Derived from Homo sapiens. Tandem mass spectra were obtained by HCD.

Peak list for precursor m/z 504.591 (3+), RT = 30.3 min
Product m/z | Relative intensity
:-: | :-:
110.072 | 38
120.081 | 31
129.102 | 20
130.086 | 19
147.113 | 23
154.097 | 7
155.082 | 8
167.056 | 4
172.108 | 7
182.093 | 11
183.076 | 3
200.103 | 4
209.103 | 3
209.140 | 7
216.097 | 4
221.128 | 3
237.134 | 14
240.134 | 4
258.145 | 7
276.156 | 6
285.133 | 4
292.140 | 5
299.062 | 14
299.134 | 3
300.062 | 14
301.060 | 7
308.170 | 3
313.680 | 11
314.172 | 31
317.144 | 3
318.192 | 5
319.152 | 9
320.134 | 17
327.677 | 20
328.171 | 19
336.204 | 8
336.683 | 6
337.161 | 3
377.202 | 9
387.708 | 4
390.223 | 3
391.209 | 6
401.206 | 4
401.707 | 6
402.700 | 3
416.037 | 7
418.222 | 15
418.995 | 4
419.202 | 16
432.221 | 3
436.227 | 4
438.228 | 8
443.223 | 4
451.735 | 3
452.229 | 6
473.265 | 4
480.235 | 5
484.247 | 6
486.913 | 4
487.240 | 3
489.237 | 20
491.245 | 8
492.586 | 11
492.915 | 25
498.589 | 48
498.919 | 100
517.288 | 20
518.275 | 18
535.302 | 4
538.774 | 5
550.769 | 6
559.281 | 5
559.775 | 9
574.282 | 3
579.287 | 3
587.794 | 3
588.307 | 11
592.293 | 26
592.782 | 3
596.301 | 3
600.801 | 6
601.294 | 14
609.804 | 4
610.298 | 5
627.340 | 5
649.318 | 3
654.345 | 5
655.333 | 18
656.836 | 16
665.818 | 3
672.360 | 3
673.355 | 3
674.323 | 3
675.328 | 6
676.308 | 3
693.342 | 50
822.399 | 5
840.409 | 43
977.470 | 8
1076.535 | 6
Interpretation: QAHVVHFTTNTEK
Certainty: confident
Other candidates: -
Modifications: none; Molecular formula: C66H102N20O21; Share of listed intensity explained: 77%; Cleavages seen: 11 of 12; Protein: Centrosomal protein kizuna (KIZ, Q2M2Z5); Residues: 88-100; Observed mass: 1510.751 Da; Order not fixed by the main ion series: Q1-A2
Assigned peaks: 147.113: y1, 276.156: y2, 377.202: y3, 491.245: y4, 592.293: y5, 693.342: y6, 840.409: y7, 977.470: y8, 489.237: y8++, 1076.535: y9, 538.774: y9++, 588.307: y10++, 656.836: y11++, 438.228: y11+++, 200.103: b2, 337.161: b3, 436.227: b4, 535.302: b5, 672.360: b6, 336.683: b6++, 129.102: y1-H2O, 130.086: y1-NH3, 258.145: y2-H2O, 574.282: y5-H2O, 675.328: y6-H2O, 676.308: y6-NH3, 822.399: y7-H2O, 480.235: y8-H2O++, 182.093: b2-H2O, 183.076: b2-NH3, 319.152: b3-H2O, 320.134: b3-NH3, 418.222: b4-H2O, 419.202: b4-NH3, 517.288: b5-H2O, 518.275: b5-NH3, 654.345: b6-H2O, 655.333: b6-NH3, 327.677: b6-H2O++, 328.171: b6-NH3++, 401.206: b7-H2O++, 401.707: b7-NH3++, 451.735: b8-H2O++, 452.229: b8-NH3++, 559.281: b10-H2O++, 559.775: b10-NH3++, 609.804: b11-H2O++, 610.298: b11-NH3++, 674.323: b12-H2O++, 172.108: a2, 498.589: precursor-H2O+++, 498.919: precursor-NH3+++, 209.103: internal-AH, 209.140: internal-HV-CO, 216.097: internal-TN, 237.134: internal-HV, 285.133: internal-HF, 299.134: internal-TTN-H2O, 308.170: internal-AHV, 317.144: internal-TTN, 336.204: internal-HVV, 473.265: internal-HVVH, 110.072: imm(H), 120.081: imm(F)